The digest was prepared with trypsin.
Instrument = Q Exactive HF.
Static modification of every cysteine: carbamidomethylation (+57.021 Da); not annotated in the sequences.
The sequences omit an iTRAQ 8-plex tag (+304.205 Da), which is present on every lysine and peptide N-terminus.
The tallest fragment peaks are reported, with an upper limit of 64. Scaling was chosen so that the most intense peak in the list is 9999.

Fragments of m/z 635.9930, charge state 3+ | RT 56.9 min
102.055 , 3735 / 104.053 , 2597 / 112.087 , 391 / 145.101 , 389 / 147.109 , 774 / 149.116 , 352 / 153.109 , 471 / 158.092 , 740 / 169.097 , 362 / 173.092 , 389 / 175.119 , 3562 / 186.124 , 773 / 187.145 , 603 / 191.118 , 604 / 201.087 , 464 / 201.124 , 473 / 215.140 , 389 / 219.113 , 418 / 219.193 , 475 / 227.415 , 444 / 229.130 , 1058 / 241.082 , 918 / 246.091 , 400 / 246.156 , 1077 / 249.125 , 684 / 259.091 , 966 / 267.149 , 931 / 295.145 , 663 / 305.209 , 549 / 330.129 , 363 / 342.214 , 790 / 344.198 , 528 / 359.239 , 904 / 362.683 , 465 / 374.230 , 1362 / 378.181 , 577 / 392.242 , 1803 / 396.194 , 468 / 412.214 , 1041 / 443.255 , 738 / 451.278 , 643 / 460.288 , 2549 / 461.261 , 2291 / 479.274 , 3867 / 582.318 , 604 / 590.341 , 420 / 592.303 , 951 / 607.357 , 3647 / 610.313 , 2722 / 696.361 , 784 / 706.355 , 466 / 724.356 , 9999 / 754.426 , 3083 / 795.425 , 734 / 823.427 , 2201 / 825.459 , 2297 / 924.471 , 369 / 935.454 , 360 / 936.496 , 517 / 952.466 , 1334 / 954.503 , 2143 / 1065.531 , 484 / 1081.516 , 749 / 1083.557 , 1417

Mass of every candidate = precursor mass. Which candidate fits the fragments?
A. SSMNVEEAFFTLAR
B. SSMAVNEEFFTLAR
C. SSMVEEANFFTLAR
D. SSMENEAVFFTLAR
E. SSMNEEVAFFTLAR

A, that is, SSMNVEEAFFTLAR. Match counts for b and y ions: 16 for A, 9 for B, 9 for C, 9 for D and 12 for E.

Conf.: near certain, 99%
Matched peaks: 724.356 b4+, 479.274 b2+, 102.055 Imm-E, 607.357 y5+, 175.119 y1+, 754.426 y6+, 610.313 b3+, 104.053 Imm-M, 460.288 y4+, 825.459 y7+, 461.261 b2-H2O+, 823.427 b5+, 954.503 y8+, 392.242 b1+, 1083.557 y9+, 952.466 b6+, 246.156 y2+, 229.130 y2-NH3+, 259.091 internal-EE, 592.303 b3-H2O+, 267.149 internal-FF-CO, 241.082 internal-EE-H2O, 359.239 y3+, 342.214 y3-NH3+, 696.361 a4+, 1081.516 b7+, 158.092 y1-NH3+, 443.255 y4-NH3+, 249.125 internal-FT, 295.145 internal-FF, 451.278 a2+, 191.118 internal-AF-CO, 582.318 a3+, 187.145 internal-TL-CO, 378.181 internal-FFT-H2O, 936.496 y8-H2O+, 1065.531 y9-H2O+, 396.194 internal-FFT, 706.355 b4-H2O+, 201.087 internal-EA, 219.113 internal-AF, 246.091 internal-MN, 112.087 Imm-R-NH3, 215.140 internal-TL, 173.092 internal-EA-CO, 924.471 a6+, 330.129 internal-EEA, 935.454 b6-NH3+